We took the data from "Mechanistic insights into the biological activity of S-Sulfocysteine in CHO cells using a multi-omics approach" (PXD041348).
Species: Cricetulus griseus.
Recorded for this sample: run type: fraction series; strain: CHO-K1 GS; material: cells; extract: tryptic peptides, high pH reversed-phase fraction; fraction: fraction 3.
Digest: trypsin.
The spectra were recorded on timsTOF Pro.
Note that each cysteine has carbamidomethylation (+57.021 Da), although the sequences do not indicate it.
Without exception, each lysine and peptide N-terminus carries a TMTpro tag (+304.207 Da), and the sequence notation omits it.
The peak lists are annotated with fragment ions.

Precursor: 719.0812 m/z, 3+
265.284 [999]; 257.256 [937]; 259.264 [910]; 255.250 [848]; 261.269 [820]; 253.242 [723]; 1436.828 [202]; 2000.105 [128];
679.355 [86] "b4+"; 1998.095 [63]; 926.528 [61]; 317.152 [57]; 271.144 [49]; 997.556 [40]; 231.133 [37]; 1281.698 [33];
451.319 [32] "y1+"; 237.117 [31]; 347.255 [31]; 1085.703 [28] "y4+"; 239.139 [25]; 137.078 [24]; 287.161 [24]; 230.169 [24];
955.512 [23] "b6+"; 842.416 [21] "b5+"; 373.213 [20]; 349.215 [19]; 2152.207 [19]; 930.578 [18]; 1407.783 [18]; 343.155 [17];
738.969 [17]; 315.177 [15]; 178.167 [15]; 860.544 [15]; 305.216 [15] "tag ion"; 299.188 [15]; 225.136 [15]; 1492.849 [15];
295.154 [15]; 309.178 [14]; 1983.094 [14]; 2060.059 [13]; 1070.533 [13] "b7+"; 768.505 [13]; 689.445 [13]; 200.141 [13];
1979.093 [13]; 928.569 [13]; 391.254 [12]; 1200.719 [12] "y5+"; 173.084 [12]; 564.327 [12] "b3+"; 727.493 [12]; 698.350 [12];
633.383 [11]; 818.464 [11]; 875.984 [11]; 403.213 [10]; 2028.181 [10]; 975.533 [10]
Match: TSADYIDAMKK
How sure: 0.90
Formula: C77[13C]21H162N16[15N]6O28S | Error: +1.9 ppm | Observed mass: 2154.222 Da | Residues whose order the peaks leave open: T1-A3, A8-K10